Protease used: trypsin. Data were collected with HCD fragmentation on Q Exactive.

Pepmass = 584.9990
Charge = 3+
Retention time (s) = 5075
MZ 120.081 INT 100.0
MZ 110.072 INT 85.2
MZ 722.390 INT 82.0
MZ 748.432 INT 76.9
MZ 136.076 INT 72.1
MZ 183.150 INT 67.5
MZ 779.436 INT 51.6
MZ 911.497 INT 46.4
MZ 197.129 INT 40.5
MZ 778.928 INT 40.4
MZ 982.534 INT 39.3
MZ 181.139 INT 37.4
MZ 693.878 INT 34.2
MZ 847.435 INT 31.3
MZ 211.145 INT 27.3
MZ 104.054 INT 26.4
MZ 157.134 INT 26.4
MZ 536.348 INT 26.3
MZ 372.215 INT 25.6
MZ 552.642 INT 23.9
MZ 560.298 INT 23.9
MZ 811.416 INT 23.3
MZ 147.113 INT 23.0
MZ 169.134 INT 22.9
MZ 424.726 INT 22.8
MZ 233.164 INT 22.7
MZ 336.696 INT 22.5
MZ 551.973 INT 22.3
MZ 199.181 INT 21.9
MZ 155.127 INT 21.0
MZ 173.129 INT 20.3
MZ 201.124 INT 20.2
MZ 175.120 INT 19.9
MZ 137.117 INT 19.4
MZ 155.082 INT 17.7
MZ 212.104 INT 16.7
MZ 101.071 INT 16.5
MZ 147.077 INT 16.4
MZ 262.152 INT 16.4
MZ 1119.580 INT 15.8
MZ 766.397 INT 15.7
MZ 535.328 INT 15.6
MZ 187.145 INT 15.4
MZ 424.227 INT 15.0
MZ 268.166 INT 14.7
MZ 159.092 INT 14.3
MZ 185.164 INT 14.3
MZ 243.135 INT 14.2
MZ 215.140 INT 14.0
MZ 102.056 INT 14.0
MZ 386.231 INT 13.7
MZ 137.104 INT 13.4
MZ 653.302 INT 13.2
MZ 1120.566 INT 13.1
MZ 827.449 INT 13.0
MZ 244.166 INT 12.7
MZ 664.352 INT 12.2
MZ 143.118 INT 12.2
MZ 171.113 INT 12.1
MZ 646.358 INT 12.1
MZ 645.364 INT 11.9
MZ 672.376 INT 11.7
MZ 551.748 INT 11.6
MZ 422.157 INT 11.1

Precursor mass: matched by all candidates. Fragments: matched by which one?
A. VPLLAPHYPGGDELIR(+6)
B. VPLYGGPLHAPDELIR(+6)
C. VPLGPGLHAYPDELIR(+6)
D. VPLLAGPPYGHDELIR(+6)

Option C.

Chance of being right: 0.99
Interpreted peaks: Imm-E 102.06, Imm-H 110.07, Imm-Y 136.08, internal LG-CO 143.12, internal GP 155.08, a2 169.13, internal LG 171.11, y1 181.14, internal PL-CO 183.15, b2 197.13, internal PL 211.15, internal GPG 212.10, internal EL-CO 215.14, internal EL 243.14, internal PLG 268.17, b8++ 386.23, internal PLGPGL 535.33, y4 536.35, y15+++ 551.97, y9++ 560.30, y12++ 693.88, y13++ 722.39, y6 748.43, y14++ 778.93, y14++ isotope 779.44, y15++ 827.45, y7 911.50, y8 982.53, y9 1119.58